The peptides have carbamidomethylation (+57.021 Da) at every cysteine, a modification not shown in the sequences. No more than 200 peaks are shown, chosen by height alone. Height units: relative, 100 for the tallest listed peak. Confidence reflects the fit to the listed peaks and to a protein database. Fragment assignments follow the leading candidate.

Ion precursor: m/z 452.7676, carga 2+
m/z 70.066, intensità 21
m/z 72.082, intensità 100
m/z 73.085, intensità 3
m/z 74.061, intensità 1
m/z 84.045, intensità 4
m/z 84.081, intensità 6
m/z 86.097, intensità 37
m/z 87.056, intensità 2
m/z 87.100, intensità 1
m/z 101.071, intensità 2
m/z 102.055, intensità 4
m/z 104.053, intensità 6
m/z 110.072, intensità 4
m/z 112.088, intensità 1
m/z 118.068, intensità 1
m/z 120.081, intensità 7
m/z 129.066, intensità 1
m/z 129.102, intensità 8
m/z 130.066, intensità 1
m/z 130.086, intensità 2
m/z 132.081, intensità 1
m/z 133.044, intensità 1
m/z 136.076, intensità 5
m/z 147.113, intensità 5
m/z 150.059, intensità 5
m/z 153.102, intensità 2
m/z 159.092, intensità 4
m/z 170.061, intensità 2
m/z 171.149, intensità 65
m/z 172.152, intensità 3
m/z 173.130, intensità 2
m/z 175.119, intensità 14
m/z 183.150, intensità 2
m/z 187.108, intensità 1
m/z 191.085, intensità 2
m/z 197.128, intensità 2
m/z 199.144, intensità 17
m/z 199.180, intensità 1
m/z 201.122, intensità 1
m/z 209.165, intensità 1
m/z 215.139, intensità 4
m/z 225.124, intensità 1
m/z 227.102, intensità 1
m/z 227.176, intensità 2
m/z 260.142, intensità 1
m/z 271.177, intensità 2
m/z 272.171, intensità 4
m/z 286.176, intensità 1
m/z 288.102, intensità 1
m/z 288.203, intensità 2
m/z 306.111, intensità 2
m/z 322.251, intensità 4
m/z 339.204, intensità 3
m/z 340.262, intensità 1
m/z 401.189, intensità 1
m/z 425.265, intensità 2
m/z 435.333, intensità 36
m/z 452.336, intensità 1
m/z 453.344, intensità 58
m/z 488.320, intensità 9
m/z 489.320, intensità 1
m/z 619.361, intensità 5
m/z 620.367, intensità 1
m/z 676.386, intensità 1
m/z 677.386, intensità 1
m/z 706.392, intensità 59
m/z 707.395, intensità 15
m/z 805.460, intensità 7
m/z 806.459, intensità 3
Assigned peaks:
| m/z | ion |
|---|---|
| 175.119 | y(1) |
| 288.203 | y(2) |
| 488.320 | y(4) |
| 619.361 | y(5) |
| 706.392 | y(6) |
| 805.460 | y(7) |
| 199.144 | b(2) |
| 286.176 | b(3) |
| 271.177 | y(2)-NH3 |
| 171.149 | a(2) |
| 173.130 | int(SI-CO) |
| 187.108 | int(VS) |
| 199.180 | int(II-CO) |
| 201.122 | int(SI) |
| 227.176 | int(II) |
| 288.102 | int(SMS-H2O) |
| 306.111 | int(SMS) |
| 72.082 | immonium V |
| 86.097 | immonium L/I |
| 104.053 | immonium M |
| 112.088 | immonium R-NH3 |
| 73.085 | immonium V M+1 |
| 87.100 | immonium L/I M+1 |
| 172.152 | a(2) M+1 |
| 489.320 | y(4) M+1 |
| 620.367 | y(5) M+1 |
| 707.395 | y(6) M+1 |
| 806.459 | y(7) M+1 |
Peptide candidates:
1) VVSMSIIR (0.99)
Chemical formula: C39H73N11O11S | Monoisotopic mass: 903.5212 Da | Cleavages seen: 6 of 7 | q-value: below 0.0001

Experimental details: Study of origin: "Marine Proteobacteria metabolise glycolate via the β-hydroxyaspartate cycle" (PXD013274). The sample derives from Paracoccus denitrificans PD1222. Mid-exponential cells in minimal medium with succinate or glycolate; SDS lysis with heat and sonication, TCEP reduction, iodoacetamide alkylation, SP3 cleanup, trypsin digestion, C18 desalting; LC-MS/MS on Q Exactive. The peptides result from digestion with trypsin. For these measurements the instrument was Q Exactive.